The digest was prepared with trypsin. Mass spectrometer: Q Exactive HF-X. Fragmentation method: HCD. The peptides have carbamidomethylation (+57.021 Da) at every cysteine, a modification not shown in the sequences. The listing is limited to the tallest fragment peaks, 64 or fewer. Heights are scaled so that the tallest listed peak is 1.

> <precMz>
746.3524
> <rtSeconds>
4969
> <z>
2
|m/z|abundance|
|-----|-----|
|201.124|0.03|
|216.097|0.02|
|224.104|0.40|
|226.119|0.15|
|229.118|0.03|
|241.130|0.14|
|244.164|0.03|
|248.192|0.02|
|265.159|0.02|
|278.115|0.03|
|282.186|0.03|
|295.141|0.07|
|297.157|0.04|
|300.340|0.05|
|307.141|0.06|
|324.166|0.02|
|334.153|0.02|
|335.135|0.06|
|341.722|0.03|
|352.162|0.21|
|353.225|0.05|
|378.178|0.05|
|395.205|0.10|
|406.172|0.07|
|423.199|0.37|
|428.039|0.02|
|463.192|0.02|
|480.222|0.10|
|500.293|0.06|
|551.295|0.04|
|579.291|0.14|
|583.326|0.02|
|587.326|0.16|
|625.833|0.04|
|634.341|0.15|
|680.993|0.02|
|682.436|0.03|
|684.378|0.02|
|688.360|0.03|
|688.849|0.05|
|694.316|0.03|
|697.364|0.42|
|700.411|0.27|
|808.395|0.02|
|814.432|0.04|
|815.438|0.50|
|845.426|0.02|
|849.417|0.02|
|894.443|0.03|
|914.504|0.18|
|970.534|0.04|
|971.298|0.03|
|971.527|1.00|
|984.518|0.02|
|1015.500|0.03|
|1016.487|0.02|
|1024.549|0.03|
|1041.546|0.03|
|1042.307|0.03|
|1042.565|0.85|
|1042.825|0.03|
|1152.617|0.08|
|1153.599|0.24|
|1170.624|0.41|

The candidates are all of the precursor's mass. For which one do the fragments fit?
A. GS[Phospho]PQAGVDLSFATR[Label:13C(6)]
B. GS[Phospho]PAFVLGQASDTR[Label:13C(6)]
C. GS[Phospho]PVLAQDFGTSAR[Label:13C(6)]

A; GS[Phospho]PQAGVDLSFATR[Label:13C(6)].

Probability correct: 0.99
Explained peaks:
- 282.19: y2 +TR[Label:13C(6)]
- 353.23: y3 +A
- 500.29: y4 +F
- 587.33: y5 +S
- 700.41: y6 +L
- 815.44: y7 +D
- 914.50: y8 +V
- 971.53: y9 +G
- 1042.57: y10 +A
- 1170.62: y11 +Q
- 634.34: y12(2+) +P
- 265.16: y2-NH3
- 1024.55: y10-H2O
- 1152.62: y11-H2O
- 1153.60: y11-NH3
- 625.83: y12-NH3(2+)
- 224.10: b3-H3PO4
- 352.16: b4-H3PO4
- 423.20: b5-H3PO4
- 480.22: b6-H3PO4
- 579.29: b7-H3PO4
- 694.32: b8-H3PO4
- 697.36: p-H3PO4(2+)
- 201.12: int(LS)
- 226.12: int(PQ)
- 229.12: int(DL)
- 297.16: int(PQA)